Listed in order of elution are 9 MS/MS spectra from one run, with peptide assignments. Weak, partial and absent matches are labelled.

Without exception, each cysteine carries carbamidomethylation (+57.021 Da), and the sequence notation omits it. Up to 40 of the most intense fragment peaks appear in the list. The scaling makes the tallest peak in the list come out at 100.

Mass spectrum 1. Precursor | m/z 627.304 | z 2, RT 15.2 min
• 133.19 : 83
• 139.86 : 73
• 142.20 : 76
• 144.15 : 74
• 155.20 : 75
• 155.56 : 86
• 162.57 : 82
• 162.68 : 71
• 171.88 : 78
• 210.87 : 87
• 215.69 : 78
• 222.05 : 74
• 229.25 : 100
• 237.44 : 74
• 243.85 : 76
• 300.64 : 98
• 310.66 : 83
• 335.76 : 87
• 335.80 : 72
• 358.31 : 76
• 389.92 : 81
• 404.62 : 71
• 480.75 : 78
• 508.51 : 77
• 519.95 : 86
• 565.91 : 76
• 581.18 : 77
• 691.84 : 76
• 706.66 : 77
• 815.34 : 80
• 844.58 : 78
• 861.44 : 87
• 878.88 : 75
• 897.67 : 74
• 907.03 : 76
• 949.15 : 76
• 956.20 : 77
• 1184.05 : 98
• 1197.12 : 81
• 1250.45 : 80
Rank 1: not identified

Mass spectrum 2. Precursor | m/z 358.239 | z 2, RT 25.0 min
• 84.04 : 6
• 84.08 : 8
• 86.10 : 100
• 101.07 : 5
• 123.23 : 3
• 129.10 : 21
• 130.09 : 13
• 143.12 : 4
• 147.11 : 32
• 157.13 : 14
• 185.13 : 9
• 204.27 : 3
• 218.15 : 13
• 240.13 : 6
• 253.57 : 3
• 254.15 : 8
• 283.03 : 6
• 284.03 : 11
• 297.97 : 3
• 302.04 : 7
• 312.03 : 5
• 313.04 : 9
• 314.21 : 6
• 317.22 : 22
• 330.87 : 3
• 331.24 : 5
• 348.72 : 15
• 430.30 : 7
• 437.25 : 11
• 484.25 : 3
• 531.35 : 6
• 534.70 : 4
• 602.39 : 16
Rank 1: no peptide assigned

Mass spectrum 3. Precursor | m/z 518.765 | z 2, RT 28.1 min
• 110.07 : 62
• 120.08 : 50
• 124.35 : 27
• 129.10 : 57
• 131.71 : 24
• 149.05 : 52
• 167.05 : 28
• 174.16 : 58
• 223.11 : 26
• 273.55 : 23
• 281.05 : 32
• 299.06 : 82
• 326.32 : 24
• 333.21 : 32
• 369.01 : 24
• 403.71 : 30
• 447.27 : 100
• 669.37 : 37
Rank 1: KMNTDSGRK
Reliability: tentative
Competing matches: none found
Peak identities:
• 110.07 : 62 ?
• 120.08 : 50 ?
• 124.35 : 27 ?
• 129.10 : 57 y1-H2O
• 131.71 : 24 ?
• 149.05 : 52 ?
• 167.05 : 28 ?
• 174.16 : 58 ?
• 223.11 : 26 ?
• 273.55 : 23 ?
• 281.05 : 32 ?
• 299.06 : 82 ?
• 326.32 : 24 ?
• 333.21 : 32 ?
• 369.01 : 24 ?
• 403.71 : 30 ?
• 447.27 : 100 y4
• 669.37 : 37 ?

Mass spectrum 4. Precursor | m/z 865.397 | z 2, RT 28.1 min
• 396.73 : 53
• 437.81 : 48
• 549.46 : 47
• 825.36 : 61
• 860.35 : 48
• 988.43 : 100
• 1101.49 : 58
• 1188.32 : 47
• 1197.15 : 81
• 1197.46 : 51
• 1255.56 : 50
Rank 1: ASLNGADIYSGCCTLK
Reliability: tentative
Competing matches: none found
Peak identities:
• 396.73 : 53 ?
• 437.81 : 48 ?
• 549.46 : 47 ?
• 825.36 : 61 y7
• 860.35 : 48 ?
• 988.43 : 100 y8
• 1101.49 : 58 y9
• 1188.32 : 47 ?
• 1197.15 : 81 ?
• 1197.46 : 51 ?
• 1255.56 : 50 ?

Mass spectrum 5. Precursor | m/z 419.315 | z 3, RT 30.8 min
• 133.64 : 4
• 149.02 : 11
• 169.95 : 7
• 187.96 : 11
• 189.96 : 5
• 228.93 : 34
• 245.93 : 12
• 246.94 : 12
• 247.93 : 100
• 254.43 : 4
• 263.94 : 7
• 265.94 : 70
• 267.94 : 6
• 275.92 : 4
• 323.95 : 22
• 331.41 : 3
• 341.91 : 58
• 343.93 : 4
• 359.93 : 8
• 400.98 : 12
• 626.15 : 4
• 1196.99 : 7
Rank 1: unknown

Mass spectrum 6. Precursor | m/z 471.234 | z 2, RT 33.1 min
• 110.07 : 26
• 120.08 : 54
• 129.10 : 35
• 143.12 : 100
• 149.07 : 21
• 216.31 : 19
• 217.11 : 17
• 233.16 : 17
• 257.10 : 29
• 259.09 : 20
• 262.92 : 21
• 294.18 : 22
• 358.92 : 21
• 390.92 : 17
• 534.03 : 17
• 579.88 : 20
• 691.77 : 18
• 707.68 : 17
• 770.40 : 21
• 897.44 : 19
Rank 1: no reliable match

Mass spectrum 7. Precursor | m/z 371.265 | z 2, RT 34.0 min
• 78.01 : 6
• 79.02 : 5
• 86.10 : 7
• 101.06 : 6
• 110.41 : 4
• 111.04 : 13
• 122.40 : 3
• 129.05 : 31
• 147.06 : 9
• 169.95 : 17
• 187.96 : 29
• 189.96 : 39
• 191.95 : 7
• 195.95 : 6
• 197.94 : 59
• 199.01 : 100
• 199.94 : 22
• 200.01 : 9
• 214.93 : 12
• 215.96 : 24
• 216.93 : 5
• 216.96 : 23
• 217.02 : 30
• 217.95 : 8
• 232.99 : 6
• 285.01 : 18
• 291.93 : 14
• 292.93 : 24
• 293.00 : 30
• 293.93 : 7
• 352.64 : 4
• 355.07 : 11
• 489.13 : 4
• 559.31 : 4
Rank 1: no reliable match

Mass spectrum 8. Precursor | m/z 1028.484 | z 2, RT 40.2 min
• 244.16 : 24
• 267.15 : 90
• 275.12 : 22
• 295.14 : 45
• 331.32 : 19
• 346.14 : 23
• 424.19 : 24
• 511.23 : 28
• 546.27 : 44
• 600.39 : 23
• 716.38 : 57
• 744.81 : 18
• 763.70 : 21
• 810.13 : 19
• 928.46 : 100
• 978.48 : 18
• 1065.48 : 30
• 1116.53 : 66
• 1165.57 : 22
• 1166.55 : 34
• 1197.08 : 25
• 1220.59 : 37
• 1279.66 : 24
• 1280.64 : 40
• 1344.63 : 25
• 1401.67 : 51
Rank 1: unassigned

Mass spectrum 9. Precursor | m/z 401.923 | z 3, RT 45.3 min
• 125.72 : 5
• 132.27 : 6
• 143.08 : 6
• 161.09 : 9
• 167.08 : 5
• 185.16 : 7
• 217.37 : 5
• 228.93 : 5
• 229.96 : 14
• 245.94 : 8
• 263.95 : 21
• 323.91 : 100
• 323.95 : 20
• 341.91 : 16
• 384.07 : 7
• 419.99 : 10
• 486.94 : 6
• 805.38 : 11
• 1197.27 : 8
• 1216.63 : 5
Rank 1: unassigned

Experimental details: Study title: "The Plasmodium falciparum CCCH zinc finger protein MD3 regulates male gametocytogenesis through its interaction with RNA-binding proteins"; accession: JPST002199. Experimental condition: organism: Plasmodium falciparum. The digest was prepared with trypsin. MS/MS fragmentation: HCD.